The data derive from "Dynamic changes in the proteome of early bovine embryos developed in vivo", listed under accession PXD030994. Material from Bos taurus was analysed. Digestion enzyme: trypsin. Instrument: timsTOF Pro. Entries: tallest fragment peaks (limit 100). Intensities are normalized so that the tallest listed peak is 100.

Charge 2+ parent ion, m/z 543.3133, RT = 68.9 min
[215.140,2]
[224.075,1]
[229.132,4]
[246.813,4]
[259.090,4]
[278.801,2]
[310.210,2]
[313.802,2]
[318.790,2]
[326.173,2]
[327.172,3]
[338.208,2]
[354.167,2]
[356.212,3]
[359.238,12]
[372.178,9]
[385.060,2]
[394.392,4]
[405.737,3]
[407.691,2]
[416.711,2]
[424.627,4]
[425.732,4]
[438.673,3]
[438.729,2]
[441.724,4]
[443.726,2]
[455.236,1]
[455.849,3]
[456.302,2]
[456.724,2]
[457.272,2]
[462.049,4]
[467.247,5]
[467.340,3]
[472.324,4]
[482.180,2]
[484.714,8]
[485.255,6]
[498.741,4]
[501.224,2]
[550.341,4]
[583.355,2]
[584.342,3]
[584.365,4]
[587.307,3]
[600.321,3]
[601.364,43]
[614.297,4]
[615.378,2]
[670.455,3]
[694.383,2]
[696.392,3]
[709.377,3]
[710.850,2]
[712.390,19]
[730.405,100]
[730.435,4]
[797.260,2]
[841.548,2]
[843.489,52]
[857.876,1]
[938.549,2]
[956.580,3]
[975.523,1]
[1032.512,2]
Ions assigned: 359.238 y3 | 472.324 y4 | 601.364 y5 | 730.405 y6 | 843.489 y7 | 956.580 y8 | 356.212 b3 | 485.255 b4 | 614.297 b5 | 229.132 y2-NH3 | 583.355 y5-H2O | 584.342 y5-NH3 | 712.390 y6-H2O | 938.549 y8-H2O | 338.208 b3-H2O | 467.247 b4-H2O | 709.377 b6-H2O | 215.140 a2 | 259.090 EE internal
Best candidate: ELIEELIAR - 99%
Modified residues: none | Molecular formula: C48H84N12O16 | Calculated monoisotopic mass: 1084.6128 Da | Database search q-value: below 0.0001 | From protein: NOP14 nucleolar protein (NOP14, F6RNL0) | Order taken from the database: I7-R9